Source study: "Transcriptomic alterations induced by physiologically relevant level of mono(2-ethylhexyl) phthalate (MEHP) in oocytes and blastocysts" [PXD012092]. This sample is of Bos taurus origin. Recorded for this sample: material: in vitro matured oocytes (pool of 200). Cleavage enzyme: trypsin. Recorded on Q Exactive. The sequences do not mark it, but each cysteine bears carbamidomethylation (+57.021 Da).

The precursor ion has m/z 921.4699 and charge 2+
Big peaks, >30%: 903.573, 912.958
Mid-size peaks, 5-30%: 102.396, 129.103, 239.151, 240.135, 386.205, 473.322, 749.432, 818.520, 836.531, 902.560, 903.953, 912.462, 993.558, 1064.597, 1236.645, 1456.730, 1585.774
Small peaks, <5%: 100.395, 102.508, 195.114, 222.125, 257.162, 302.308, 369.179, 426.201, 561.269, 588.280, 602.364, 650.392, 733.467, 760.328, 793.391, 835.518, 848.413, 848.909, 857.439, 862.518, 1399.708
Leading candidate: QKEGYGDAMLFEGLRK
Confidence in the match: very strong, 99%
Next best: none in contention
Mods: none; Elemental formula: C81H128N22O25S; Monoisotopic mass: 1840.9142 Da; Precursor error: +6.0 ppm; Protein: Protein-arginine deiminase (PADI6, A0AAA9TGP5); Residues: 512-527; Measured neutral mass: 1840.925 Da
Matched peaks:
- y1-H2O, 129.103
- b2-H2O, 239.151
- b2-NH3, 240.135
- b2, 257.162
- b3-NH3, 369.179
- b3, 386.205
- b4-NH3, 426.201
- y4, 473.322
- b5-H2O, 588.280
- y5, 602.364
- y6, 749.432
- b7-H2O, 760.328
- y14 2+, 793.391
- b15 2+, 848.413
- b15 2+ M+1, 848.909
- y15 2+, 857.439
- y7, 862.518
- p-H2O 2+, 912.462
- p-NH3 2+, 912.958
- y8, 993.558
- y9, 1064.597
- y11, 1236.645
- y12, 1399.708
- y13, 1456.730
- y14, 1585.774